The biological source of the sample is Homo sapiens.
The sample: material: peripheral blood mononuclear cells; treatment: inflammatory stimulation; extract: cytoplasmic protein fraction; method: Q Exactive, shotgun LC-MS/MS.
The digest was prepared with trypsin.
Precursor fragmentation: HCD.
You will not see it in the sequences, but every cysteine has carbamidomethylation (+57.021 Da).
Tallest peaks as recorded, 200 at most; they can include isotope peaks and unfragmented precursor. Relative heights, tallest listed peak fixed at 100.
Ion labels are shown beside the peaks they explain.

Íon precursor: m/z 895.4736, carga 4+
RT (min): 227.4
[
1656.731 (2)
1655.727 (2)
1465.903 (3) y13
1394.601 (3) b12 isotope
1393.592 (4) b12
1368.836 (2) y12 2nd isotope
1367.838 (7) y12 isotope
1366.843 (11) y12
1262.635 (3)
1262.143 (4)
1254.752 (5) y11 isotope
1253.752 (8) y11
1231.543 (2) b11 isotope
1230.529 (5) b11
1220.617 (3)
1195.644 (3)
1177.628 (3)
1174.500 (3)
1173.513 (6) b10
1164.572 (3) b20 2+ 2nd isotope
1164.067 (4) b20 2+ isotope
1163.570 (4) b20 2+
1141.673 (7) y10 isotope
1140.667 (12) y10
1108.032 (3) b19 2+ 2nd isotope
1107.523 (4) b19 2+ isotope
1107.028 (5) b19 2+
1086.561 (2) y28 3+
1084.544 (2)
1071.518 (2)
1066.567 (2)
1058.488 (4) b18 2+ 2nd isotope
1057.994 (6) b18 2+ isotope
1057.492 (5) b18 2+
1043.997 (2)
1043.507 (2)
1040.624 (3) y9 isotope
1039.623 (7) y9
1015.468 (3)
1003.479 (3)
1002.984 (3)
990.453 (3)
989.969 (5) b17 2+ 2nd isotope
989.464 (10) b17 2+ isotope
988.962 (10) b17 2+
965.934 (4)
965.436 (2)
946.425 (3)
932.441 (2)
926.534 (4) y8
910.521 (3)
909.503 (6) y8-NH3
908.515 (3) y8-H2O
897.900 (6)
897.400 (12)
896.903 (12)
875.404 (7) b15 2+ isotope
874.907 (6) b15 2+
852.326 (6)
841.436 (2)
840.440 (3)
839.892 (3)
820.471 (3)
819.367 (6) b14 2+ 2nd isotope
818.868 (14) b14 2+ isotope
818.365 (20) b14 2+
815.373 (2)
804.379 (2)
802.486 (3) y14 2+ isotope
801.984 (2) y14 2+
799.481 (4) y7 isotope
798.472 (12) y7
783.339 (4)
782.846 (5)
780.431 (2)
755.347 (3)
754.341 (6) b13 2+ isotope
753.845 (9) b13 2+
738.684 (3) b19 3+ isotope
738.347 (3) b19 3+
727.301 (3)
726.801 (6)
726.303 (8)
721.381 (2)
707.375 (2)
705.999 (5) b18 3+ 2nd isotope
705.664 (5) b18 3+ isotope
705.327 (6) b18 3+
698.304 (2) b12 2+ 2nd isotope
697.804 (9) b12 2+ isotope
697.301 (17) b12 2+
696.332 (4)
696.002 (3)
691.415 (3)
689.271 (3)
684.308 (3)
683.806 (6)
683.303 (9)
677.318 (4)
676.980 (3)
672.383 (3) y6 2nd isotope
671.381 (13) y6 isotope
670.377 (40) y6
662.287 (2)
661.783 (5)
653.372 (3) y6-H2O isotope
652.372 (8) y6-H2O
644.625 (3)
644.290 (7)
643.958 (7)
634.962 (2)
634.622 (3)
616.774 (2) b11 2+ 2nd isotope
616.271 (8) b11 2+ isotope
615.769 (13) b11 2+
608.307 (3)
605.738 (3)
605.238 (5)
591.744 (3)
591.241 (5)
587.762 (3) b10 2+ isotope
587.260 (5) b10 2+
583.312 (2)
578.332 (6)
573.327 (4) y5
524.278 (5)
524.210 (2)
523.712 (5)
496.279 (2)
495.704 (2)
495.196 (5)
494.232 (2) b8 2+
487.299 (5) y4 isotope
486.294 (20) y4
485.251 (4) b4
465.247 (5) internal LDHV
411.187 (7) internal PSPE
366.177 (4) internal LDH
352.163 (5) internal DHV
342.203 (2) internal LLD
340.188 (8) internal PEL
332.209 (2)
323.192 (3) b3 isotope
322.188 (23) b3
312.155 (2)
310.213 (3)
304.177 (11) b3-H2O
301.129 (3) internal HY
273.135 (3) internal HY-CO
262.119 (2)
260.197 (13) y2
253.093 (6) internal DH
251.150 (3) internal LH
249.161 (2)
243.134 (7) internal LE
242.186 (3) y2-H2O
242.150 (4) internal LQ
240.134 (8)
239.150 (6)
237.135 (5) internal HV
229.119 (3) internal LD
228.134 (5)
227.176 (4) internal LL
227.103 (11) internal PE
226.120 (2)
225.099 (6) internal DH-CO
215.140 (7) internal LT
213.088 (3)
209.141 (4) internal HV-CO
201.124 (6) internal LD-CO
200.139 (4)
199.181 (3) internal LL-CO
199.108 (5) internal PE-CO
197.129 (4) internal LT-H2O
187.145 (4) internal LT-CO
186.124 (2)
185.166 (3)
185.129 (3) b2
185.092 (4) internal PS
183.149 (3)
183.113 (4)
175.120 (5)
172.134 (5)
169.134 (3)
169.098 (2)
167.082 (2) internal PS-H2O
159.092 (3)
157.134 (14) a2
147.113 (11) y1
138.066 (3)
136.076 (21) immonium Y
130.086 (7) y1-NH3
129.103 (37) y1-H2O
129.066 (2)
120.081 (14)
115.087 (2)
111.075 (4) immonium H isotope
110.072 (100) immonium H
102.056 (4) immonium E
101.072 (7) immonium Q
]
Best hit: ALHYGRECAN(+0.98)GYLELLDHVLLTLQKPSPELK
Confidence: very strong, 99%
Other contenders: none
Formula: C161H256N42O48S; Calculated monoisotopic mass: 3577.8603 Da; Mass error: +1.4 ppm; Order not shown by the fragments: A1-L2, G5-C8, A9-N10, L16-D17, P28-E29